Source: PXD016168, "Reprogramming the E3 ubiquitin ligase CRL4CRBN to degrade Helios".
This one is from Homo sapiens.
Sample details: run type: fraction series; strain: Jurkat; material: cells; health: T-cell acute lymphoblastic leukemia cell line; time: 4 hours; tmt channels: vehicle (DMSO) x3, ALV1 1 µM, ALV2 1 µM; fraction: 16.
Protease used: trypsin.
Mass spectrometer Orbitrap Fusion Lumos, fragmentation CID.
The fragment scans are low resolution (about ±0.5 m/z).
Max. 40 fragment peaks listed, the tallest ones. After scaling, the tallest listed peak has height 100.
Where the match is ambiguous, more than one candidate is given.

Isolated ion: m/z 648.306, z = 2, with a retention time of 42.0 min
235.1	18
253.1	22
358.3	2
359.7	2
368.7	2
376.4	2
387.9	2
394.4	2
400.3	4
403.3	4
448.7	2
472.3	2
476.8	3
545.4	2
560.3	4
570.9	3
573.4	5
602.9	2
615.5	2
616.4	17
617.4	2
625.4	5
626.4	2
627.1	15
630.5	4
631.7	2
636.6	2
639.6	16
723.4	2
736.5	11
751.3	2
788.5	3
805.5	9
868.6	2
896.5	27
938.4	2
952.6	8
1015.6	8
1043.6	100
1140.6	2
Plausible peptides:
1. [TMT6plex]-QNTYC[Carbamidomethyl]FPH | almost certain, 99%
Modifications: a TMT 6/10/11-plex tag on the N-terminus and carbamidomethylation on C5
Theoretical neutral mass: 1294.5967 Da
Matched intensity: 70%
Cleavages seen: 7 of 7
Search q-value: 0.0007
Source protein: GTPase-activating protein and VPS9 domain-containing protein 1 (GAPVD1, Q14C86)
Residues: 271-278
Organism: Homo sapiens
Observed mass: 1294.597 Da
Termini: one end was not made by the enzyme
Peak assignments:
235.1,y2-H2O
253.1,y2
358.3,b1
400.3,y3
472.3,b2
545.4,a3
560.3,y4
573.4,b3
639.6,parent-H2O²⁺
723.4,y5
736.5,b4
868.6,a5
896.5,b5
938.4,y7
1015.6,a6
1043.6,b6
1140.6,b7